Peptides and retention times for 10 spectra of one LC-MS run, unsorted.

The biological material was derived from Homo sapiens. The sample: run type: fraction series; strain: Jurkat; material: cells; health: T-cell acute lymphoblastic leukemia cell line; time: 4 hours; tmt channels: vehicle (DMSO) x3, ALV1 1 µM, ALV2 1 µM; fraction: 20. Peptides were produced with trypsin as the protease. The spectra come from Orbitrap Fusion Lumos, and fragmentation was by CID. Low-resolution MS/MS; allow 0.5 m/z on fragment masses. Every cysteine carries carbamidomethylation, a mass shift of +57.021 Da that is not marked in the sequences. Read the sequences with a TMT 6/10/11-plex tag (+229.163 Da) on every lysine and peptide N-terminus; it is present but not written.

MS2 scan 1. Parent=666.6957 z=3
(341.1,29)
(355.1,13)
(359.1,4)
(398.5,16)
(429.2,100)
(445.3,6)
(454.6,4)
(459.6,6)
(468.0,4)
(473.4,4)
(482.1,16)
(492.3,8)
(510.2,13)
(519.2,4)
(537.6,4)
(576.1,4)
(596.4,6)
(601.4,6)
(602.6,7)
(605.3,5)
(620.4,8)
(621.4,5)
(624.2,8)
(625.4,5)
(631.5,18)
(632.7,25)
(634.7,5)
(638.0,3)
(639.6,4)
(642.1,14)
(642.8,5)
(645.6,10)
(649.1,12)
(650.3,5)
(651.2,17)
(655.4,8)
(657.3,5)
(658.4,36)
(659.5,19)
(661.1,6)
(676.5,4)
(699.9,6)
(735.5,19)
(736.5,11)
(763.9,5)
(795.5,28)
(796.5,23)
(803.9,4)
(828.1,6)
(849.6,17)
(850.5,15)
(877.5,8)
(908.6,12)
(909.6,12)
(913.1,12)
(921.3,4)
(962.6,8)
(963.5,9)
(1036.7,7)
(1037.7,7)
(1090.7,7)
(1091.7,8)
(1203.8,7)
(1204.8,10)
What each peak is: 473.4 [y4] | 601.4 [y5 +Q] | 658.4 [y6 +G] | 795.5 [y7 +H] | 398.5 [y7^2+] | 908.6 [y8 +L] | 1036.7 [y9 +Q] | 632.7 [y11^2+ +NI] | 492.3 [b2 +YV] | 620.4 [b3 +Q] | 735.5 [b4 +D] | 849.6 [b5 +N] | 962.6 [b6 +I] | 482.1 [b6^2+] | 1090.7 [b7 +Q] | 1203.8 [b8 +L] | 659.5 [y6 iso1] | 736.5 [b4 iso1]
Assignment: YVQDNIQLHGQQVAR
Match probability: 99%
tR = 51.4 min

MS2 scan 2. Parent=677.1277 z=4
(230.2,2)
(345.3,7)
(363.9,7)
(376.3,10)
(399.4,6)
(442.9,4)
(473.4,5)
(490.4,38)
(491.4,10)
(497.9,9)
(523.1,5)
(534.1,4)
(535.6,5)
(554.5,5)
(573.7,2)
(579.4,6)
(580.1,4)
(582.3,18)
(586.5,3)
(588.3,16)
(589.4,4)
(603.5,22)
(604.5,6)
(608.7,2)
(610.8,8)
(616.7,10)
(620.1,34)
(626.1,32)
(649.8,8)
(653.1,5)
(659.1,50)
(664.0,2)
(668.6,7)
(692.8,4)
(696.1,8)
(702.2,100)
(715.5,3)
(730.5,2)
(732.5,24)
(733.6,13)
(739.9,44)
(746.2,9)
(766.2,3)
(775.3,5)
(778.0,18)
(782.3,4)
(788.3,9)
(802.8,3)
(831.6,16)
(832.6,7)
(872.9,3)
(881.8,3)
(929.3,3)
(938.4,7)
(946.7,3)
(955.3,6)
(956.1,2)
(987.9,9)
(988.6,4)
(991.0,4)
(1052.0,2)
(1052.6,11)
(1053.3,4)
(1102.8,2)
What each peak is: 376.3 [y1 +K] | 490.4 [y2 +N] | 603.5 [y3 +L] | 732.5 [y4 +E] | 831.6 [y5 +V] | 1102.8 [y8 +GTL] | 955.3 [y15^2+] | 788.3 [y19^3+] | 345.3 [b1 +D] | 363.9 [b4^2+ +PFH] | 399.4 [b5^2+ +A] | 442.9 [b6^2+ +S] | 579.4 [b8^2+ +CL] | 746.2 [b11^2+ +PVH] | 497.9 [b11^3+] | 588.3 [b14^3+ +IGT] | 626.1 [b15^3+ +L] | 987.9 [b16^2+ +V] | 659.1 [b16^3+] | 702.2 [b17^3+ +E] | 739.9 [b18^3+ +L] | 586.5 [y3-NH3] | 715.5 [y4-NH3] | 491.4 [y2 iso1] | 604.5 [y3 iso1] | 733.6 [y4 iso1] | 832.6 [y5 iso1]
Assignment: DPFHASCLPVHIGTLVELNK
Match probability: 99%
tR = 179.8 min

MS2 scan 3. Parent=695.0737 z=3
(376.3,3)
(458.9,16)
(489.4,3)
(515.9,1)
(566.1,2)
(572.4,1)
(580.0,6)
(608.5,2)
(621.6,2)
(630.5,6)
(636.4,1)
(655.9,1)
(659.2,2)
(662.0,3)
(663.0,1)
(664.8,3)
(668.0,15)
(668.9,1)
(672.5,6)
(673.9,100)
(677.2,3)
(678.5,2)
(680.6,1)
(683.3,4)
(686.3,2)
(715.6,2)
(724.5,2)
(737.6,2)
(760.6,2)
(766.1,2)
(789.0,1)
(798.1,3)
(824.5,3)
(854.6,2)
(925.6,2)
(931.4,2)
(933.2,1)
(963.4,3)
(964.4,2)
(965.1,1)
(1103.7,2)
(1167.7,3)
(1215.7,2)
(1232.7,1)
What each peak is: 376.3 [y1 +K] | 489.4 [y2 +I] | 824.5 [y5 +STM(ox)] | 925.6 [y6 +T] | 1167.7 [y8 +NQ] | 458.9 [b4^2+] | 580.0 [b6^2+ +NQ] | 630.5 [b7^2+ +T] | 673.9 [b8^2+ +S] | 724.5 [b9^2+ +T] | 798.1 [b10^2+ +M(ox)]
Assignment: KLTDNQTSTM(ox)IK
Match probability: 99%
tR = 50.1 min

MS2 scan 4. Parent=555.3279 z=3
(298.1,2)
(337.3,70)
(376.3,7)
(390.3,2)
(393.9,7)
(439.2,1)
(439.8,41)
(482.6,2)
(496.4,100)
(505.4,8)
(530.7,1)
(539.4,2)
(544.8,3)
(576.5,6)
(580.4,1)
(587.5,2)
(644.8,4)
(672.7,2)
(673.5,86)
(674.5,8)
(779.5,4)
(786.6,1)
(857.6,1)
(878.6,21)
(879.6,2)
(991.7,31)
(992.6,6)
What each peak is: 376.3 [y1 +K] | 505.4 [y2 +E] | 576.5 [y3 +A] | 673.5 [y4 +P] | 337.3 [y4^2+] | 786.6 [y5 +I] | 393.9 [y5^2+] | 779.5 [b5] | 390.3 [b5^2+] | 878.6 [b6 +V] | 439.8 [b6^2+] | 991.7 [b7 +I] | 496.4 [b7^2+] | 544.8 [b8^2+ +P] | 644.8 [b10^2+ +AE] | 674.5 [y4 iso1] | 879.6 [b6 iso1] | 992.6 [b7 iso1]
Assignment: DTVYAVIPAEK
Match probability: 99%
tR = 118.8 min

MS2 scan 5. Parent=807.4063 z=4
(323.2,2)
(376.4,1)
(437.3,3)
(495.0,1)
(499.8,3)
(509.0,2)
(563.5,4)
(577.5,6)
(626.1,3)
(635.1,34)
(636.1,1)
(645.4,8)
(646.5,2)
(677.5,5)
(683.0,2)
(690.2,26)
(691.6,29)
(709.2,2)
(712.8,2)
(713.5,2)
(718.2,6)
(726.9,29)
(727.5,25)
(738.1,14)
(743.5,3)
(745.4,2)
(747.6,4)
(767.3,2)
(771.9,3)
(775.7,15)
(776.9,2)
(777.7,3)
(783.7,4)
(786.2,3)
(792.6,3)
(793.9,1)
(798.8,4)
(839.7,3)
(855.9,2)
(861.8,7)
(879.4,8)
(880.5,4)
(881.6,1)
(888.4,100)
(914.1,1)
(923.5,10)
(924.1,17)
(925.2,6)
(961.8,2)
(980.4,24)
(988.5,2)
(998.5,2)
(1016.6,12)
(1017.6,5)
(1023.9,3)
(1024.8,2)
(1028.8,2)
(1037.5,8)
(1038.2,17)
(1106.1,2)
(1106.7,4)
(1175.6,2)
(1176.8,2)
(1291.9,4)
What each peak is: 690.2 [y10^2+] | 747.6 [y11^2+ +D] | 839.7 [y13^2+ +AL] | 888.4 [y14^2+ +P] | 980.4 [y16^2+ +LA] | 1037.5 [y17^2+ +D] | 738.1 [y18^3+ +H] | 792.6 [b5] | 879.4 [b6 +S] | 1016.6 [b7 +H] | 577.5 [b8^2+ +H] | 635.1 [b9^2+ +D] | 691.6 [b10^2+ +L] | 726.9 [b11^2+ +A] | 775.7 [b12^2+ +P] | 743.5 [y4-NH3] | 645.4 [y3 or b4] | 923.5 [y15^2+ or y23^3+] | 880.5 [b6 iso1] | 1017.6 [b7 iso1]
Assignment: DNGEFSHHDLAPALDTGTTEEDRLK
Match probability: 99%
tR = 79.0 min

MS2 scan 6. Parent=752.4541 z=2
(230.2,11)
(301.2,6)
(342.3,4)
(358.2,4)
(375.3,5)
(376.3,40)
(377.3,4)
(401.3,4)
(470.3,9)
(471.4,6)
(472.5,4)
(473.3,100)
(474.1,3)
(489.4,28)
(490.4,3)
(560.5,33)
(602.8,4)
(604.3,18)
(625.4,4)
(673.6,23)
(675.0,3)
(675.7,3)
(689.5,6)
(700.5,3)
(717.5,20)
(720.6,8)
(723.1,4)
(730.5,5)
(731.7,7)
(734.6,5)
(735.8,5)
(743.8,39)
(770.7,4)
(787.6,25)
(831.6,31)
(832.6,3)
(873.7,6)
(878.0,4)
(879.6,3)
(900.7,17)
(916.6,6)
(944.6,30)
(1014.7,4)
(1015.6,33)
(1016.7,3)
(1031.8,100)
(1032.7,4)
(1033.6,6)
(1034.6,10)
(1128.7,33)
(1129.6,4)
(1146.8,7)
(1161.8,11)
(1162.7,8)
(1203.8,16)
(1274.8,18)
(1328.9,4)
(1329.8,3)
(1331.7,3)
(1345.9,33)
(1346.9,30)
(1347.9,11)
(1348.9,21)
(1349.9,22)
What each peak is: 376.3 [y1 +K] | 489.4 [y2 +L] | 560.5 [y3 +A] | 673.6 [y4 +L] | 787.6 [y5 +N] | 900.7 [y6 +L] | 1031.8 [y7 +M] | 1146.8 [y8 +D] | 1203.8 [y9 +G] | 301.2 [b1 +A] | 473.3 [b3 +GD] | 604.3 [b4 +M] | 717.5 [b5 +L] | 831.6 [b6 +N] | 944.6 [b7 +L] | 1015.6 [b8 +A] | 1128.7 [b9 +L] | 1014.7 [y7-NH3] | 689.5 [a5] | 916.6 [a7] | 743.8 [p-H2O^2+] | 377.3 [y1 iso1] | 490.4 [y2 iso1] | 832.6 [b6 iso1] | 1016.7 [b8 iso1] | 1032.7 [y7 iso1] | 1129.6 [b9 iso1]
Assignment: AGDMLNLALK
Match probability: 99%
tR = 160.1 min

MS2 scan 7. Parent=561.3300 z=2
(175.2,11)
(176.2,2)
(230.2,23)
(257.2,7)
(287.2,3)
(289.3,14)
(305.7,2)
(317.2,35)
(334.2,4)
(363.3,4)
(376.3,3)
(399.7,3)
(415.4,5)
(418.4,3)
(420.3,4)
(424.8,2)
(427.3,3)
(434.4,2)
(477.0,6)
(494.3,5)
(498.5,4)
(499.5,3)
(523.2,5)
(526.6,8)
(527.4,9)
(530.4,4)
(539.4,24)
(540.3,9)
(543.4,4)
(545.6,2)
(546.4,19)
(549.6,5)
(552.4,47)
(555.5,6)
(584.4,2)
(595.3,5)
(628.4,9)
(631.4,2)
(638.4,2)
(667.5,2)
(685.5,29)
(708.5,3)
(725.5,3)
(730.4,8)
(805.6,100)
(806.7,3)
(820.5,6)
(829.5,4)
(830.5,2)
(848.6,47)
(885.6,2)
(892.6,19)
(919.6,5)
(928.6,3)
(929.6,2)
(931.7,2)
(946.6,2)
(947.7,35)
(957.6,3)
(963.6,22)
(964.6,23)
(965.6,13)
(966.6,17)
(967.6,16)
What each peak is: 175.2 [y1 +R] | 494.3 [y4 +GYV] | 595.3 [y5 +T] | 708.5 [y6 +L] | 805.6 [y7 +P] | 317.2 [b1 +S] | 527.4 [b3 +PL] | 628.4 [b4 +T] | 685.5 [b5 +G] | 848.6 [b6 +Y] | 947.7 [b7 +V] | 257.2 [y2-NH3] | 420.3 [y3-NH3] | 667.5 [b5-H2O] | 289.3 [a1] | 820.5 [a6] | 919.6 [a7] | 552.4 [p-H2O^2+] | 806.7 [y7 iso1]
Assignment: SPLTGYVR
Match probability: 99%
tR = 62.0 min

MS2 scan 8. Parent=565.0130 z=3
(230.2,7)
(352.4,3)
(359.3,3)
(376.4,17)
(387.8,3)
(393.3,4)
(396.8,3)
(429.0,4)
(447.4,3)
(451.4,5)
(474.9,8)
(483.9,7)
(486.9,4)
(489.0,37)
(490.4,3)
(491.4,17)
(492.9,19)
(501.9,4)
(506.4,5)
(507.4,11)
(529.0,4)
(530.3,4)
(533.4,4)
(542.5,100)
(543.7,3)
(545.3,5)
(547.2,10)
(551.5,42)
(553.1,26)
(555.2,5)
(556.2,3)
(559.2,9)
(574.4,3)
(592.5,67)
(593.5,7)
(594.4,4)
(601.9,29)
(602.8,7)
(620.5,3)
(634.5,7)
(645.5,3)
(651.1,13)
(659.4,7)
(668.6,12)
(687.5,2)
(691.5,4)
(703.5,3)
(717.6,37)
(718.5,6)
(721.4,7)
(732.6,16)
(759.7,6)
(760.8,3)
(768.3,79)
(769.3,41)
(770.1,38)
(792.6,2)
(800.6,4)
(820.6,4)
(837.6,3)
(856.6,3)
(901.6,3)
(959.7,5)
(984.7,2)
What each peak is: 376.4 [y1 +K] | 507.4 [y2 +M] | 620.5 [y3 +L] | 717.6 [y4 +P] | 486.9 [y6^2+ +VR] | 393.3 [b1 +Y] | 506.4 [b2 +L] | 634.5 [b3 +Q] | 721.4 [b4 +S] | 820.6 [b5 +V] | 489.0 [b6^2+ +R] | 659.4 [b9^2+ +PLM] | 559.2 [p-H2O^3+] | 718.5 [y4 iso1]
Assignment: YLQSVRPLMK
Match probability: 99%
tR = 105.7 min

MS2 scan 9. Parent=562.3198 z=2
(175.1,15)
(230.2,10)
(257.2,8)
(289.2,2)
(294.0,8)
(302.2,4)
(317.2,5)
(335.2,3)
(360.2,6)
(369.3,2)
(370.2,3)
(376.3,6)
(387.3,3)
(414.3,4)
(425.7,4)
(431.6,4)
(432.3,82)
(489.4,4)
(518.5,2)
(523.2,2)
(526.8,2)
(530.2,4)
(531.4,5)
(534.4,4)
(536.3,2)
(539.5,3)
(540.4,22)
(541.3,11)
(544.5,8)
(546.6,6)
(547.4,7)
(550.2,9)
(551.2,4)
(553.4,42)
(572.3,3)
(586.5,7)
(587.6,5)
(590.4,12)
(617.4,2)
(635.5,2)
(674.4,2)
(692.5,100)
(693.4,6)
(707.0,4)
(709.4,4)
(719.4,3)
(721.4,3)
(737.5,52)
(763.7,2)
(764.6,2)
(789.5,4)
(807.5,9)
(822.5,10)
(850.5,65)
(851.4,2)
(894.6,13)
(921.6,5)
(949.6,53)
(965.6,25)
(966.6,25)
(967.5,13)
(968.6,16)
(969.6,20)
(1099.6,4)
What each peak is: 175.1 [y1 +R] | 387.3 [y3 +LV] | 534.4 [y4 +F] | 635.5 [y5 +T] | 692.5 [y6 +G] | 807.5 [y7 +D] | 317.2 [b1 +S] | 432.3 [b2 +D] | 489.4 [b3 +G] | 590.4 [b4 +T] | 737.5 [b5 +F] | 850.5 [b6 +L] | 949.6 [b7 +V] | 257.2 [y2-NH3] | 370.2 [y3-NH3] | 617.4 [y5-H2O] | 674.4 [y6-H2O] | 789.5 [y7-H2O] | 414.3 [b2-H2O] | 572.3 [b4-H2O] | 719.4 [b5-H2O] | 289.2 [a1] | 709.4 [a5] | 822.5 [a6] | 921.6 [a7] | 553.4 [p-H2O^2+] | 693.4 [y6 iso1] | 851.4 [b6 iso1]
Assignment: SDGTFLVR
Match probability: 99%
tR = 59.9 min

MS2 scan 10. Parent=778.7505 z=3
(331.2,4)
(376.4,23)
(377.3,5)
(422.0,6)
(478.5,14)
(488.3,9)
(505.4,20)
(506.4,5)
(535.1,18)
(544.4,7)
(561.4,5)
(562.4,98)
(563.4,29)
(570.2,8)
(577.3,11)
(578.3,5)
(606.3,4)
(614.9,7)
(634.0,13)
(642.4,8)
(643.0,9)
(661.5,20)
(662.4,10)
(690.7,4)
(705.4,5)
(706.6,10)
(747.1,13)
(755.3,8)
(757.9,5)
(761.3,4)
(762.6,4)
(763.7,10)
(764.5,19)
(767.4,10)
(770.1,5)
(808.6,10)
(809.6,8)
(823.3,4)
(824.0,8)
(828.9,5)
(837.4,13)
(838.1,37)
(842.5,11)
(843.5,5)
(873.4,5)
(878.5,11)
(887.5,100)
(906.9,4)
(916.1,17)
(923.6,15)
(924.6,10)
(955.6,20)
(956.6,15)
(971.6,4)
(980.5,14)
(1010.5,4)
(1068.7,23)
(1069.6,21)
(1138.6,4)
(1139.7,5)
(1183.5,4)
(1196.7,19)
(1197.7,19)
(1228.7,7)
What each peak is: 376.4 [y1 +K] | 505.4 [y2 +E] | 562.4 [y3 +G] | 661.5 [y4 +V] | 808.6 [y5 +F] | 923.6 [y6 +D] | 1138.6 [y8 +SQ] | 570.2 [y8^2+] | 634.0 [y9^2+ +Q] | 690.7 [y10^2+ +L] | 747.1 [y11^2+ +L] | 488.3 [b2 +EE] | 842.5 [b5 +PQE] | 955.6 [b6 +L] | 1068.7 [b7 +L] | 535.1 [b7^2+] | 1196.7 [b8 +Q] | 642.4 [b9^2+ +S] | 706.6 [b10^2+ +Q] | 837.4 [b12^2+ +DF] | 544.4 [y3-H2O] | 377.3 [y1 iso1] | 506.4 [y2 iso1] | 563.4 [y3 iso1] | 662.4 [y4 iso1] | 843.5 [b5 iso1] | 924.6 [y6 iso1] | 956.6 [b6 iso1]
Assignment: EEPQELLQSQDFVGEK
Match probability: 90%
tR = 145.3 min